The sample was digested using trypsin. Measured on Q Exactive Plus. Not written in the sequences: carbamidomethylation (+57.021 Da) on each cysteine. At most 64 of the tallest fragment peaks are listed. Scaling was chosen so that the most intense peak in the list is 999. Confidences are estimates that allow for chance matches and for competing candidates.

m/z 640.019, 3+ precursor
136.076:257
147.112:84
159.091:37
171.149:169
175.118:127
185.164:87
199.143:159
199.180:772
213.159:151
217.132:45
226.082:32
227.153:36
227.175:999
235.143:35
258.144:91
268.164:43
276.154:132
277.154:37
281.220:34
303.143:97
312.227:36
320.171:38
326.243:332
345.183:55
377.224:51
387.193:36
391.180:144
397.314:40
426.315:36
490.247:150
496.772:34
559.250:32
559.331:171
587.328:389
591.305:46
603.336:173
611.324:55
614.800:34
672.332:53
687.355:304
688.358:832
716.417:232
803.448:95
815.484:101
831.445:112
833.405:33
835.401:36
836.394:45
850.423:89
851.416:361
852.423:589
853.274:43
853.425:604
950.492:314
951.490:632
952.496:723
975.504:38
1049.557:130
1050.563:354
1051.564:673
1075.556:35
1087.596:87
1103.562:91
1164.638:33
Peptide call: YRPGLPFSGQVLLVDEK
Est. probability: 99%
PTMs: none
Formula: C89H140N22O25
Calculated monoisotopic mass: 1917.0360 Da
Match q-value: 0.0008
Stretches of unproven order: Y1-R2, P3-L5, P6-F7, S8-G9
Peaks accounted for:
m/z 136.076: imm. Y
m/z 147.112: y_1+
m/z 258.144: y_2-H2O+
m/z 276.154: y_2+
m/z 303.143: b_2-NH3+
m/z 320.171: b_2+
m/z 391.180: y_3+
m/z 490.247: y_4+
m/z 559.331: a_5+
m/z 587.328: b_5+
m/z 603.336: y_5+
m/z 716.417: y_6+
m/z 803.448: a_7+
m/z 815.484: y_7+
m/z 831.445: b_7+
m/z 975.504: b_9+
m/z 1087.596: y_10+
m/z 1103.562: b_10+